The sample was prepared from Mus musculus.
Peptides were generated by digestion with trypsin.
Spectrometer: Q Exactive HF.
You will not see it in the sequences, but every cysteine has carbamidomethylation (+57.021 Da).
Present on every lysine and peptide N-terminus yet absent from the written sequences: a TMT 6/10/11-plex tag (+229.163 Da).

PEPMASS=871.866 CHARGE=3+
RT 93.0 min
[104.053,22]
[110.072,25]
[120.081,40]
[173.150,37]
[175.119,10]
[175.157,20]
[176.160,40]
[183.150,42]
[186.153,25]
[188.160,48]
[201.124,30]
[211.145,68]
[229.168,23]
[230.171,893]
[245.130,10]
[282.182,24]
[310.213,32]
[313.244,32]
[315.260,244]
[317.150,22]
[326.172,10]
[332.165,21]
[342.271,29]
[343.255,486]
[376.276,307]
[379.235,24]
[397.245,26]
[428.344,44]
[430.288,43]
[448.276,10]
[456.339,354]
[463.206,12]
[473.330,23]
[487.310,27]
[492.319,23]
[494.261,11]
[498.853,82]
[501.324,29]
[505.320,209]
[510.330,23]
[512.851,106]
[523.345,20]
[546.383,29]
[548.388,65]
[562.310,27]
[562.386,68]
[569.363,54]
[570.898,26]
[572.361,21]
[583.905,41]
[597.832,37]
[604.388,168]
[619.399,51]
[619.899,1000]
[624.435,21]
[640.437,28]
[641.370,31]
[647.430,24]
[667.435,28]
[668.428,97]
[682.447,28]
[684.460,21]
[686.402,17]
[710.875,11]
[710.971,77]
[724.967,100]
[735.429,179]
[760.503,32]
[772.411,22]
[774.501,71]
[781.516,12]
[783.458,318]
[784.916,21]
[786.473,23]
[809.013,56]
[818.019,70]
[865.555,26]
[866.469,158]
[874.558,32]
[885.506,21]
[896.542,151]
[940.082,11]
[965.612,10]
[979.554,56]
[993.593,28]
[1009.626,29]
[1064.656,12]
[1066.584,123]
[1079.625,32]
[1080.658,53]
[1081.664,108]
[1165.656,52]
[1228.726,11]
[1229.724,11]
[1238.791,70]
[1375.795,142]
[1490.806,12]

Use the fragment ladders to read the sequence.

Precursor m/z 871.866 at 3+ works out to 2612.576 Da neutral mass.

With water plus a proton (19.018) as the starting point, the y ladder from the C-terminus reads:
y1 376.276: +357.258 = K(+229.16)
y2 505.320: +129.044 = E
y3 604.388: +99.068 = V
y4 735.429: +131.041 = M
y5 866.469: +131.040 = M
y6 979.554: +113.085 = L/I
y7 1066.584: +87.030 = S
y8 1165.656: +99.072 = V
y10 1375.795: +210.139 = a gap that may be L/I + P (this step gives no order)
y11 1490.806: +115.011 = D
Whole peptide (MH+) minus the last y ion: 1122.78 = an unread stretch

Reading the b ions from the N-terminus, with a proton (1.007) as the start:
b1 343.255: +342.248 = L/I with the terminal +229.16
b2 456.339: +113.084 = L/I
b4 667.435: +211.096 = a gap that may be N + P (this step gives no order)
b(n) 1238.791: +571.356 = an unread stretch

Given the precursor mass, the b ion at 667.435 and the y ion at 1490.806 break bonds that are 456.35 apart: an unread stretch

Reading, N- to C-terminus: LL[211.096][456.35]D[210.139]VSLMMVEK (unresolved stretches are given as masses). Read L as L or I.

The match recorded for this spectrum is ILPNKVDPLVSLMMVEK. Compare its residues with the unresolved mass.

211.096 Da is PN, whose residues add up to 211.096.
456.35 Da is K(tmt)V, whose residues add up to 456.326.
210.139 Da is PL, whose residues add up to 210.137.
The peptide's calculated mass is 2612.562 Da.

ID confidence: 99%
Ion assignments:
104.05	imm M
183.15	LP-CO internal
201.12	SL internal
211.15	LP internal
230.17	cleaved tag
310.21	PLV internal
315.26	a(1)
326.17	DPL internal
332.17	SLM internal
343.26	b(1)
376.28	y(1)
397.25	PLVS internal
428.34	a(2)
456.34	b(2)
463.21	SLMM internal
487.31	y(2)-H2O
505.32	y(2)
510.33	PLVSL internal
512.85	b(5)^2+
562.39	b(6)^2+
569.36	PNK internal
572.36	KVD internal
604.39	y(3)
619.90	b(7)^2+
641.37	PLVSLM internal
667.44	b(4)
668.43	b(8)^2+
682.45	LPNK internal
686.40	NKVD internal
724.97	b(9)^2+
735.43	y(4)
774.50	b(10)^2+
783.46	PNKVD internal
809.01	b(11)-H2O^2+
818.02	b(11)^2+
865.56	b(12)-H2O^2+
866.47	y(5)
874.56	b(12)^2+
940.08	b(13)^2+
979.55	y(6)
1066.58	y(7)
1079.63	y(15)^2+
1165.66	y(8)
1238.79	b(7)
1375.80	y(10)
1490.81	y(11)